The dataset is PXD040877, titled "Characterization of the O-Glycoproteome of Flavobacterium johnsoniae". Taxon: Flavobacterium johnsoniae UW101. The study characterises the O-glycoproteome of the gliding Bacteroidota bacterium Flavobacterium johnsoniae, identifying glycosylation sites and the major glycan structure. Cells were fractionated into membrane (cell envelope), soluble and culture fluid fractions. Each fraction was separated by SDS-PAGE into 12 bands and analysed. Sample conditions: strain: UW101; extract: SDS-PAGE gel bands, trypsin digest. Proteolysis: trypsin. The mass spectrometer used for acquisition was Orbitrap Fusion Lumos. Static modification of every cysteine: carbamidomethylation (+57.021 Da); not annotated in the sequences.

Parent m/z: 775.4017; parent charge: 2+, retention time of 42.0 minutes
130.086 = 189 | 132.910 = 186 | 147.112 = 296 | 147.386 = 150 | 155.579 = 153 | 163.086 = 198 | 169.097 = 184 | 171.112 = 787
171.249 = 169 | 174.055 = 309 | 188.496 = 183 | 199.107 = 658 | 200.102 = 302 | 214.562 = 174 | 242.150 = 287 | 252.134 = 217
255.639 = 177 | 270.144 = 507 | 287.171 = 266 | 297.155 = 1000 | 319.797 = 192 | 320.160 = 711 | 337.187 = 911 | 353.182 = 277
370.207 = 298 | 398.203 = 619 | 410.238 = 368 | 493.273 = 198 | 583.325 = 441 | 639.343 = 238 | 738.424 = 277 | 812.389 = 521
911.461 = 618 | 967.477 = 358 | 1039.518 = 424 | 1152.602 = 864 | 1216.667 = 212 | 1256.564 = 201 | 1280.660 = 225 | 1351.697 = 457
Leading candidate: TPAQLQVNDFVW[+3.9949]K
Confidence in the match: 0.90
Calculated mass: 1548.7936 Da
Share of listed intensity explained: 79%
Bonds covered: 9 of 12
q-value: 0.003
Precursor neutral mass: 1548.789 Da
Order not shown by the fragments: T1-P2, N8-D9, F10-V11
Identified fragments: 297.16 is int(PAQ) | 337.19 is y2 | 1152.60 is y9 | 171.11 is a2 | 320.16 is y2-NH3 | 199.11 is b2 | 398.20 is b4 | 911.46 is y7 | 812.39 is y6 | 270.14 is b3 | 1351.70 is y11 | 583.33 is y4 | 1039.52 is y8 | 410.24 is int(PAQL) | 967.48 is b9 | 200.10 is int(AQ) | 370.21 is a4 | 147.11 is y1 | 242.15 is a3 | 639.34 is b6 | 1280.66 is y10 | 252.13 is b3-H2O | 493.27 is b5-H2O | 130.09 is y1-NH3 | 169.10 is int(PA)